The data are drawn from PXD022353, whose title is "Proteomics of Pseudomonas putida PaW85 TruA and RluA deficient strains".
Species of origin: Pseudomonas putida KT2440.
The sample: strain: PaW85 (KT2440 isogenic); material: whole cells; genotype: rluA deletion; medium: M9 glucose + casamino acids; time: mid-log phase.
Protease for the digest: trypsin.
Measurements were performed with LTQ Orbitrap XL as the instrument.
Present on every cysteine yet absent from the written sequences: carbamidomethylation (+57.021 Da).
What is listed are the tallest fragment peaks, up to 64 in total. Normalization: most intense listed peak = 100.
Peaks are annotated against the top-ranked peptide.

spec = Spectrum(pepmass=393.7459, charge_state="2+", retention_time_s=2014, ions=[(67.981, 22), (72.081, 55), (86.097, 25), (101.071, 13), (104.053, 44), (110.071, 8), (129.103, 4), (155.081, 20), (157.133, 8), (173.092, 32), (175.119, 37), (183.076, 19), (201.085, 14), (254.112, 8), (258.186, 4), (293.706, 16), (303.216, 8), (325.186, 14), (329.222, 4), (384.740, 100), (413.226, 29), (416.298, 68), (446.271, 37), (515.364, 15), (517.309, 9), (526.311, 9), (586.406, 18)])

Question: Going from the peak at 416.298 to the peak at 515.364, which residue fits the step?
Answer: That is a gap of 99.066, so it matches valine (V) (residue mass 99.068).

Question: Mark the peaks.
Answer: 175.12 -> y1 +R, 303.22 -> y2 +K, 416.30 -> y3 +L, 515.36 -> y4 +V, 258.19 -> y4^2+, 586.41 -> y5 +A, 293.71 -> y5^2+, 329.22 -> y6^2+ +A, 201.09 -> b2 +EA, 183.08 -> b2-H2O, 254.11 -> b3-H2O, 173.09 -> a2, 384.74 -> p-H2O^2+, 72.08 -> imm(V), 86.10 -> imm(L/I)

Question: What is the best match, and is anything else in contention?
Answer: EAAVLKR - 99%

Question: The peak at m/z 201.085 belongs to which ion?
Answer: The peak at m/z 201.085 is b2: the first 2 residues (EA), charge 1+.

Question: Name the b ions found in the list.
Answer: b2.

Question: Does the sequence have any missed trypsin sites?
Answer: Yes; the enzyme missed 1, after K6.

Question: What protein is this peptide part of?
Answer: Bifunctional chorismate mutase/prephenate dehydratase (pheA, Q88M06), residues 59 to 65.